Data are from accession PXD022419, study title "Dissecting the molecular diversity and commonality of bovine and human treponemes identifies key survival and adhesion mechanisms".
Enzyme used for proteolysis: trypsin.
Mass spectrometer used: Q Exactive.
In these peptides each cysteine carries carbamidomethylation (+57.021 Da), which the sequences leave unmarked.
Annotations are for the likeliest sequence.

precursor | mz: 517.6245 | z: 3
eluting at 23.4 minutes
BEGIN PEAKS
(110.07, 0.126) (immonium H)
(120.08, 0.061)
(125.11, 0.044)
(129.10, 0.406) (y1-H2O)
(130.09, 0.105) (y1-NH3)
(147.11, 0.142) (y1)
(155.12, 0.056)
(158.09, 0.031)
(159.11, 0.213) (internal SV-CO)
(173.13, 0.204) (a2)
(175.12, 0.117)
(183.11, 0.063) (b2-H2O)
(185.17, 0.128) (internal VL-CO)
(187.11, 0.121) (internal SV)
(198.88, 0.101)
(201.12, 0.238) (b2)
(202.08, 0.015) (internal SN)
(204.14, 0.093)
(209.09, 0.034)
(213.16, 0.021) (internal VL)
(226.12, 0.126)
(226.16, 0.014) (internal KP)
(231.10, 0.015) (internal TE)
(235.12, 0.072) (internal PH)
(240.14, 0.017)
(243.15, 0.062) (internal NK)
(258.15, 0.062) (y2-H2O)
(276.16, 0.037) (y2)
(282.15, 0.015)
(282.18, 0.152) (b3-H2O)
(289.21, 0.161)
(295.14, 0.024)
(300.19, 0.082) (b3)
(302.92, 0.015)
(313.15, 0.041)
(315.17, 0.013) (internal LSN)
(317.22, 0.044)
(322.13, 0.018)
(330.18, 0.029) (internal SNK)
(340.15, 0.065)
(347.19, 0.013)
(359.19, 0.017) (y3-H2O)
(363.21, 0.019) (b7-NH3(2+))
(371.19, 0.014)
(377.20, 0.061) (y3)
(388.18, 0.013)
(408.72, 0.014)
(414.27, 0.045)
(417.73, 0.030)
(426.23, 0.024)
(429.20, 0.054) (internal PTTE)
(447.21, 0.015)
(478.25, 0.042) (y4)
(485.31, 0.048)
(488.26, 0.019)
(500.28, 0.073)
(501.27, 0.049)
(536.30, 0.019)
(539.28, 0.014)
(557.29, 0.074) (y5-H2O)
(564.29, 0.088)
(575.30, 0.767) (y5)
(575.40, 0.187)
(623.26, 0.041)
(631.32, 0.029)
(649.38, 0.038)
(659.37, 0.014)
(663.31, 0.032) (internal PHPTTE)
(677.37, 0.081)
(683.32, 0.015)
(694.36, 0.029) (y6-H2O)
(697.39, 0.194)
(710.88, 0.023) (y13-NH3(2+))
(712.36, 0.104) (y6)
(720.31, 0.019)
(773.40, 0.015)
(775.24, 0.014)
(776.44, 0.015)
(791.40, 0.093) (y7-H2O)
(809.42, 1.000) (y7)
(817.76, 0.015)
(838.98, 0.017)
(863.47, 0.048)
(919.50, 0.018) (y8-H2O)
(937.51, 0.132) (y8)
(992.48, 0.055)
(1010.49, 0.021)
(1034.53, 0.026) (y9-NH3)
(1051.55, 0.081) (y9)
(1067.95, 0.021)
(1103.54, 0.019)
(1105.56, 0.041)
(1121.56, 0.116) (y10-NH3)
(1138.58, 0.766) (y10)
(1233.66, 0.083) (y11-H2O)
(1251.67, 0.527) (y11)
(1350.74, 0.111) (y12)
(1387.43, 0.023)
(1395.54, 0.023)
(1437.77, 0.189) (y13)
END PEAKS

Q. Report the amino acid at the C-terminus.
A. K (lysine).

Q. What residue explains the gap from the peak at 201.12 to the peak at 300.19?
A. The match is valine (V): gap 99.07, residue mass 99.07.

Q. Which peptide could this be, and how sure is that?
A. LSVLSNKPHPTTEK 0.99

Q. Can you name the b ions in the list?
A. b2 and b3.

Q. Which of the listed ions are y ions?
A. y1, y2, y3, y4, y5, y6, y7, y8, y9, y10, y11, y12 and y13.

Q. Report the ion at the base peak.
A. m/z 809.42 is y7: the last 7 residues (PHPTTEK), charge 1+.